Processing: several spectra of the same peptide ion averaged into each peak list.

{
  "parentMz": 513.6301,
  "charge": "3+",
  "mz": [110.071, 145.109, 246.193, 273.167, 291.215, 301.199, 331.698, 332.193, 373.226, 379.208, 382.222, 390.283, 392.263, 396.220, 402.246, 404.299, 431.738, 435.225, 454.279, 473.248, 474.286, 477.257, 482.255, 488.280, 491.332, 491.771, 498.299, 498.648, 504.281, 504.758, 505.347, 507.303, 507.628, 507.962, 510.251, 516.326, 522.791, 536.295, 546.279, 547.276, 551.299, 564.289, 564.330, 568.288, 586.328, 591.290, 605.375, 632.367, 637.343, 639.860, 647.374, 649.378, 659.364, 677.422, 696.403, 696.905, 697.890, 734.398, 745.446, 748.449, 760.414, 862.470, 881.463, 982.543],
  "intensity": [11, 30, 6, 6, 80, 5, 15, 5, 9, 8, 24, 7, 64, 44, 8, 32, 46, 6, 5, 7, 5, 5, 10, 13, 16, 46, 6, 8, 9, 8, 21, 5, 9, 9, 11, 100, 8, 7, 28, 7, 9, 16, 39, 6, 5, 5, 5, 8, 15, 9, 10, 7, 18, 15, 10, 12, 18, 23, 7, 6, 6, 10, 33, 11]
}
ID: (itraq4)-MK(itraq4)NEALC(cam)LK(itraq4)
Reliability: 0.99
Other possibilities: none in contention
Modifications: an iTRAQ 4-plex tag on the N-terminus, an iTRAQ 4-plex tag on K2, carbamidomethylation on C7 and an iTRAQ 4-plex tag on K9
Formula: C58[13C]9H119N16[15N]3O17S2
Calculated monoisotopic mass: 1537.8686 Da
Order taken from the database: K2-N3
Explained peaks:
145.109: intact tag
291.215: y1
331.698: b3^2+
396.220: b4^2+
404.299: y2
431.738: b5^2+
488.280: b6^2+
507.628: p-H2O^3+
507.962: p-H2O^3+ iso1
564.330: y3
632.367: y8^2+
748.449: y5
862.470: b5

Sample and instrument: The sample was obtained from Plasmodium falciparum. Fragmentation used: HCD.